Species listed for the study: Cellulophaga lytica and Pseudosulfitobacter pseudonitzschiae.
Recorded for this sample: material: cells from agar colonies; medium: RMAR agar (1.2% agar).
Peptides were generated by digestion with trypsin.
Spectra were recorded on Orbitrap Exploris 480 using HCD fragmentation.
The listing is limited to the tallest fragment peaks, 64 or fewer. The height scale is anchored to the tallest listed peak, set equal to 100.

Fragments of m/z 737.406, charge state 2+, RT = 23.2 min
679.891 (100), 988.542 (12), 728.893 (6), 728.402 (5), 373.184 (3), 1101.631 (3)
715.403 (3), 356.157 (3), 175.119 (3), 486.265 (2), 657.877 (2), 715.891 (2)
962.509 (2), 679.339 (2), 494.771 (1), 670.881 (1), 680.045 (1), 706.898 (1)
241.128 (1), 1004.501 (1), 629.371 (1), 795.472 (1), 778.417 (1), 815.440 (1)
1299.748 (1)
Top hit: DTRIPLVSATGSTR
Confidence in the match: 99%
Other possibilities: none in contention
Modifications: none | Explained intensity: 90% | Backbone bonds with an ion: 7 of 13 | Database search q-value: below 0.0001 | Protein's organism: Cellulophaga lytica | Residues whose order the peaks leave open: P5-L6, S8-T13
What each peak is: [(175.119, "y1+"), (679.339, "y7+"), (778.417, "y8+"), (988.542, "y10+"), (494.771, "y10++"), (1101.631, "y11+"), (629.371, "y12++"), (679.891, "y13++"), (373.184, "b3+"), (486.265, "b4+"), (795.472, "b7+"), (670.881, "y13-H2O++"), (356.157, "b3-NH3+"), (728.402, "precursor-H2O++"), (728.893, "precursor-NH3++")]